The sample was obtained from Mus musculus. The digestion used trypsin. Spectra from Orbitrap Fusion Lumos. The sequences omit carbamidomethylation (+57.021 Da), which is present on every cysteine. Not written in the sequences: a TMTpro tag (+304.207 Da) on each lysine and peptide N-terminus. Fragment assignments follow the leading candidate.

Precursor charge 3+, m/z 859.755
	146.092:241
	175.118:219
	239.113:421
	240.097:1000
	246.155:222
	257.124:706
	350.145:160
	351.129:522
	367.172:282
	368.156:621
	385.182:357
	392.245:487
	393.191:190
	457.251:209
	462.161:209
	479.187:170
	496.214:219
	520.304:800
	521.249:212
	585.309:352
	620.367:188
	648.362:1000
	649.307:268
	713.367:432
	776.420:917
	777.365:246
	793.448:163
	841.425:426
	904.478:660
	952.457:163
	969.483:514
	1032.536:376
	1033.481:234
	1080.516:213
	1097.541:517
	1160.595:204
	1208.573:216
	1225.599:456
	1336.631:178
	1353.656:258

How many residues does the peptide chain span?
It has 18 residues.

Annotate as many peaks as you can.
175.118 y1+
246.155 y2+
393.191 y3+
521.249 y4+
649.307 y5+
777.365 y6+
1033.481 y8+
392.245 b1+
520.304 b2+
648.362 b3+
776.420 b4+
904.478 b5+
1032.536 b6+
1160.595 b7+
457.251 y4-CH4SO+
585.309 y5-CH4SO+
713.367 y6-CH4SO+
841.425 y7-CH4SO+
969.483 y8-CH4SO+
1097.541 y9-CH4SO+
1225.599 y10-CH4SO+
1353.656 y11-CH4SO+
620.367 a3+
257.124 internal QQ
385.182 internal QQQ

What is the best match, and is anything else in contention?
* SQQQQQQQQQQQQQQM[+15.9949]AR, very high, 99%

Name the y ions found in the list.
y1, y2, y3, y4, y5, y6 and y8.

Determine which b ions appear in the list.
b1, b2, b3, b4, b5, b6 and b7.

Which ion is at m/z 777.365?
Identity of m/z 777.365: y6+ - the last 6 residues (QQQMAR), charge 1+.

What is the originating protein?
Nuclear receptor corepressor 2 (Ncor2, Q9WU42), residues 493 to 510.